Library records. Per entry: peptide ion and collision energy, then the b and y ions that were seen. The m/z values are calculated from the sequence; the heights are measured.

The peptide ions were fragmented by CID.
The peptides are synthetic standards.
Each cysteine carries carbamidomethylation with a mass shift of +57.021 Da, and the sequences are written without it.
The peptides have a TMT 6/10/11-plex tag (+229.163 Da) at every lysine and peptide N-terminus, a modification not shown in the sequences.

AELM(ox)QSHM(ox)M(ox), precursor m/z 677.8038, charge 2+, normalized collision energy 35
  301.207 -> 4.0 = b1
  313.089 -> 24.0 = y2
  430.250 -> 12.0 = b2
  450.148 -> 16.0 = y3
  521.763 -> 60.0 = b7^2
  537.180 -> 16.0 = y4
  543.334 -> 8.0 = b3
  595.281 -> 100.0 = b8^2
  665.238 -> 4.0 = y5
  690.369 -> 12.0 = b4
  812.274 -> 4.0 = y6
  818.428 -> 16.0 = b5
  905.460 -> 24.0 = b6
  925.358 -> 4.0 = y7
  1042.519 -> 40.0 = b7

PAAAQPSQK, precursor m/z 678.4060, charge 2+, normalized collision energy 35
  327.223 -> 1.0 = b1
  376.276 -> 22.0 = y1
  398.260 -> 28.0 = b2
  444.261 -> 2.0 = y6^2
  469.297 -> 45.0 = b3
  504.334 -> 11.0 = y2
  515.298 -> 1.0 = y8^2
  540.334 -> 45.0 = b4
  591.366 -> 14.0 = y3
  668.393 -> 56.0 = b5
  688.419 -> 100.0 = y4
  765.446 -> 2.0 = b6
  816.478 -> 18.0 = y5
  852.478 -> 6.0 = b7
  887.515 -> 37.0 = y6
  958.552 -> 22.0 = y7
  980.536 -> 8.0 = b8
  1029.589 -> 7.0 = y8

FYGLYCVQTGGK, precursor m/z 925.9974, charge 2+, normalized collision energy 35
  376.276 -> 24.0 = y1
  377.239 -> 57.0 = b1
  433.297 -> 16.0 = y2
  489.766 -> 6.0 = y7^2
  490.319 -> 54.0 = y3
  540.302 -> 49.0 = b2
  591.366 -> 68.0 = y4
  597.323 -> 76.0 = b3
  710.407 -> 96.0 = b4
  719.425 -> 57.0 = y5
  818.493 -> 53.0 = y6
  873.471 -> 76.0 = b5
  978.524 -> 97.0 = y7
  1033.501 -> 59.0 = b6
  1132.570 -> 37.0 = b7
  1141.587 -> 100.0 = y8
  1254.671 -> 19.0 = y9
  1260.628 -> 44.0 = b8
  1311.693 -> 60.0 = y10
  1361.676 -> 23.0 = b9
  1418.698 -> 8.0 = b10
  1474.756 -> 48.0 = y11
  1475.719 -> 59.0 = b11

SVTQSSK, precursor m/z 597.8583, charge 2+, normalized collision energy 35
  317.202 -> 46.0 = b1
  339.703 -> 4.0 = y4^2
  376.276 -> 33.0 = y1
  416.271 -> 53.0 = b2
  439.761 -> 5.0 = y6^2
  463.308 -> 29.0 = y2
  517.318 -> 38.0 = b3
  550.340 -> 52.0 = y3
  645.377 -> 35.0 = b4
  678.398 -> 51.0 = y4
  732.409 -> 20.0 = b5
  779.446 -> 100.0 = y5
  819.441 -> 23.0 = b6
  878.514 -> 45.0 = y6

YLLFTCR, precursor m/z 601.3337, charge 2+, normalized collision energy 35
  175.119 -> 12.0 = y1
  335.150 -> 10.0 = y2
  393.234 -> 85.0 = b1
  436.197 -> 17.0 = y3
  506.318 -> 84.0 = b2
  583.266 -> 93.0 = y4
  619.402 -> 100.0 = b3
  696.350 -> 68.0 = y5
  766.470 -> 96.0 = b4
  809.434 -> 86.0 = y6
  867.518 -> 64.0 = b5
  1027.548 -> 29.0 = b6

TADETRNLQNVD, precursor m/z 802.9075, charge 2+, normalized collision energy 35
  331.218 -> 2.3 = b1
  347.156 -> 1.1 = y3
  402.255 -> 4.6 = b2
  452.240 -> 3.4 = b6^2
  475.215 -> 1.1 = y4
  480.249 -> 1.1 = y8^2
  509.262 -> 2.3 = b7^2
  517.282 -> 33.3 = b3
  544.770 -> 3.4 = y9^2
  565.804 -> 4.6 = b8^2
  588.299 -> 1.1 = y5
  602.284 -> 4.6 = y10^2
  629.833 -> 13.8 = b9^2
  637.802 -> 4.6 = y11^2
  646.325 -> 17.2 = b4
  686.855 -> 81.6 = b10^2
  702.342 -> 5.7 = y6
  736.389 -> 100.0 = b11^2
  747.372 -> 10.3 = b5
  858.443 -> 1.1 = y7
  903.473 -> 3.4 = b6
  959.490 -> 11.5 = y8
  1017.516 -> 2.3 = b7
  1088.533 -> 20.7 = y9
  1203.560 -> 4.6 = y10
  1258.659 -> 2.3 = b9
  1274.597 -> 2.3 = y11

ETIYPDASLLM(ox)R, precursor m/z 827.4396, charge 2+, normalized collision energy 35
  359.213 -> 11.0 = b1
  459.739 -> 1.0 = y8^2
  460.260 -> 13.0 = b2
  573.345 -> 30.0 = b3
  635.354 -> 2.0 = y5
  648.337 -> 1.0 = y11^2
  706.392 -> 73.0 = y6
  736.408 -> 57.0 = b4
  918.471 -> 28.0 = y8
  948.488 -> 100.0 = b6
  1019.525 -> 4.0 = b7
  1081.535 -> 19.0 = y9
  1106.557 -> 4.0 = b8
  1194.619 -> 4.0 = y10
  1219.641 -> 6.0 = b9
  1295.666 -> 9.0 = y11
  1332.725 -> 5.0 = b10
  1479.760 -> 3.0 = b11

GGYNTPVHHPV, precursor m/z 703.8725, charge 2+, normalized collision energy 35
  215.139 -> 2.0 = y2
  352.198 -> 4.0 = y3
  489.257 -> 4.0 = y4
  507.276 -> 1.0 = b3
  528.277 -> 60.0 = b8^2
  560.780 -> 2.0 = y10^2
  588.325 -> 5.0 = y5
  596.807 -> 100.0 = b9^2
  621.319 -> 2.0 = b4
  645.333 -> 8.0 = b10^2
  685.378 -> 21.0 = y6
  722.367 -> 6.0 = b5
  900.469 -> 1.0 = y8
  918.488 -> 16.0 = b7
  1055.547 -> 38.0 = b8
  1192.606 -> 4.0 = b9

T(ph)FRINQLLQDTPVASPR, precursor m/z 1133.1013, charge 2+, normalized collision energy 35
  359.204 -> 2.0 = y3
  430.241 -> 2.0 = y4
  626.362 -> 10.0 = y6
  648.357 -> 2.0 = b8^2
  714.354 -> 8.0 = b3
  719.886 -> 2.0 = y13^2
  727.410 -> 100.0 = y7
  769.900 -> 1.0 = b10^2
  827.438 -> 2.0 = b4
  842.437 -> 5.0 = y8
  854.479 -> 12.0 = y15^2
  918.485 -> 1.0 = b13^2
  928.013 -> 50.0 = y16^2
  941.481 -> 2.0 = b5
  954.003 -> 2.0 = b14^2
  970.495 -> 4.0 = y9
  997.519 -> 8.0 = b15^2
  1046.046 -> 3.0 = b16^2
  1069.539 -> 24.0 = b6
  1182.623 -> 2.0 = b7
  1196.663 -> 3.0 = y11
  1295.707 -> 2.0 = b8
  1324.722 -> 2.0 = y12
  1423.766 -> 4.0 = b9
  1438.765 -> 4.0 = y13
  1538.793 -> 27.0 = b10
  1551.849 -> 6.0 = y14
  1707.950 -> 1.0 = y15
  1855.018 -> 1.0 = y16
  1906.999 -> 2.0 = b14
  1994.031 -> 2.0 = b15

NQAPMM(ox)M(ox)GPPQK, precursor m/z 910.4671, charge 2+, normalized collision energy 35
  344.213 -> 16.7 = b1
  376.276 -> 16.7 = y1
  472.272 -> 50.0 = b2
  543.309 -> 100.0 = b3
  601.387 -> 11.1 = y3
  639.316 -> 5.6 = y9^2
  698.440 -> 50.0 = y4
  738.864 -> 5.6 = y11^2
  755.461 -> 33.3 = y5
  771.402 -> 16.7 = b5
  902.497 -> 11.1 = y6
  918.438 -> 5.6 = b6
  1049.532 -> 5.6 = y7
  1065.473 -> 11.1 = b7
  1122.494 -> 16.7 = b8
  1277.625 -> 66.7 = y9
  1348.662 -> 16.7 = y10
  1444.658 -> 11.1 = b11

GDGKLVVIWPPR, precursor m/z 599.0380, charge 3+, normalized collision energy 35
  175.119 -> 1.0 = y1
  369.224 -> 5.0 = y3
  402.219 -> 14.0 = b2
  408.753 -> 4.0 = b4^2
  465.295 -> 8.0 = b5^2
  490.308 -> 2.0 = y8^2
  514.829 -> 100.0 = b6^2
  555.304 -> 6.0 = y4
  564.363 -> 15.0 = b7^2
  620.905 -> 27.0 = b8^2
  668.388 -> 7.0 = y5
  668.937 -> 8.0 = y9^2
  697.448 -> 35.0 = y10^2
  713.945 -> 13.0 = b9^2
  754.961 -> 2.0 = y11^2
  762.471 -> 2.0 = b10^2
  767.456 -> 10.0 = y6
  810.997 -> 5.0 = b11^2
  816.498 -> 1.0 = b4
  866.525 -> 2.0 = y7
  979.609 -> 1.0 = y8

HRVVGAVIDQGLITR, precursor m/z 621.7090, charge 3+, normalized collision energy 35
  262.169 -> 1.0 = b2^2
  311.703 -> 1.0 = b3^2
  361.237 -> 2.0 = b4^2
  367.229 -> 2.0 = b1
  389.251 -> 2.0 = y3
  389.748 -> 4.0 = b5^2
  425.266 -> 6.0 = b6^2
  458.267 -> 1.0 = y8^2
  474.801 -> 14.0 = b7^2
  502.335 -> 3.0 = y4
  507.801 -> 1.0 = y9^2
  523.330 -> 2.0 = b2
  531.343 -> 10.0 = b8^2
  543.319 -> 2.0 = y10^2
  559.356 -> 8.0 = y5
  571.830 -> 4.0 = y11^2
  588.856 -> 100.0 = b9^2
  652.885 -> 6.0 = b10^2
  670.898 -> 7.0 = y13^2
  681.396 -> 14.0 = b11^2
  687.415 -> 39.0 = y6
  737.938 -> 16.0 = b12^2
  748.949 -> 3.0 = y14^2
  794.480 -> 8.0 = b13^2
  802.442 -> 13.0 = y7
  845.004 -> 9.0 = b14^2
  849.526 -> 2.0 = b6
  915.526 -> 8.0 = y8
  948.594 -> 5.0 = b7
  1014.594 -> 3.0 = y9
  1061.678 -> 2.0 = b8
  1085.631 -> 4.0 = y10
  1142.653 -> 1.0 = y11

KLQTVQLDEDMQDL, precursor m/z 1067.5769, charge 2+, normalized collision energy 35
  375.187 -> 1.0 = y3
  587.428 -> 6.0 = b1
  635.418 -> 8.0 = b7^2
  692.932 -> 40.0 = b8^2
  700.512 -> 4.0 = b2
  750.297 -> 1.0 = y6
  757.453 -> 9.0 = b9^2
  814.967 -> 76.0 = b10^2
  828.571 -> 8.0 = b3
  880.487 -> 17.0 = b11^2
  929.618 -> 7.0 = b4
  944.516 -> 36.0 = b12^2
  978.408 -> 2.0 = y8
  1002.030 -> 100.0 = b13^2
  1028.687 -> 19.0 = b5
  1106.467 -> 2.0 = y9
  1156.745 -> 12.0 = b6
  1269.829 -> 10.0 = b7
  1384.856 -> 9.0 = b8
  1513.899 -> 2.0 = b9
  1628.926 -> 3.0 = b10
  1759.966 -> 3.0 = b11

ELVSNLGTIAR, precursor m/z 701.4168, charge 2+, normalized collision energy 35
  246.156 -> 3.3 = y2
  315.700 -> 3.3 = y6^2
  359.213 -> 69.2 = b1
  372.722 -> 3.3 = y7^2
  416.238 -> 3.3 = y8^2
  460.288 -> 5.5 = y4
  465.772 -> 2.2 = y9^2
  472.297 -> 70.3 = b2
  517.309 -> 20.9 = y5
  522.314 -> 11.0 = y10^2
  571.365 -> 73.6 = b3
  630.393 -> 18.7 = y6
  658.397 -> 30.8 = b4
  744.436 -> 19.8 = y7
  772.440 -> 39.6 = b5
  831.468 -> 98.9 = y8
  885.524 -> 30.8 = b6
  930.537 -> 65.9 = y9
  942.546 -> 20.9 = b7
  1043.593 -> 100.0 = b8
  1156.677 -> 12.1 = b9
  1227.715 -> 38.5 = b10